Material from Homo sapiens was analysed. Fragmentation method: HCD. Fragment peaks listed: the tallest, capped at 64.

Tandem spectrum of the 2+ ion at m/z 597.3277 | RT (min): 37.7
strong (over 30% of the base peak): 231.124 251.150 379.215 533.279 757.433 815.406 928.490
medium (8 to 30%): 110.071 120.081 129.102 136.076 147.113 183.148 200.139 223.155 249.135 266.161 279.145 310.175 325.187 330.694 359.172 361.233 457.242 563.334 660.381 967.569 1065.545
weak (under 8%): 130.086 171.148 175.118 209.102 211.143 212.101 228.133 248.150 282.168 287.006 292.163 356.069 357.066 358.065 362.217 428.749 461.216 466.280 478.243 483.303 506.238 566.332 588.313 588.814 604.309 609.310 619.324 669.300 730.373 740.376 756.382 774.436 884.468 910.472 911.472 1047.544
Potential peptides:
1) KHLPNFFYK - 0.99
Chemical formula: C60H84N14O12
Explained intensity: 63%
Backbone bonds with an ion: 7 of 8
Protein: tRNA (guanine-N(7)-)-methyltransferase (METTL1, Q9UBP6)
Protein positions: 143-151
Species: Homo sapiens
Measured neutral mass: 1192.641 Da
Stretches of unproven order: P4-N5
Peak identities:
- imm. H, 110.071
- imm. F, 120.081
- y1-H2O, 129.102
- y1-NH3, 130.086
- imm. Y, 136.076
- y1, 147.113
- internal LP-CO, 183.148
- internal LP, 211.143
- internal PN, 212.101
- internal HL-CO, 223.155
- b2-H2O, 248.150
- b2-NH3, 249.135
- internal HL, 251.150
- b2, 266.161
- y2-H2O, 292.163
- y2, 310.175
- internal LPN, 325.187
- internal PNF, 359.172
- b3-H2O, 361.233
- b3-NH3, 362.217
- y3, 457.242
- internal PNFF, 506.238
- y8++, 533.279
- precursor-H2O++, 588.313
- precursor-NH3++, 588.814
- y4, 604.309
- internal PNFFY, 669.300
- y6, 815.406
- b7, 884.468
- y7-NH3, 911.472
- y7, 928.490
- b8, 1047.544
- y8, 1065.545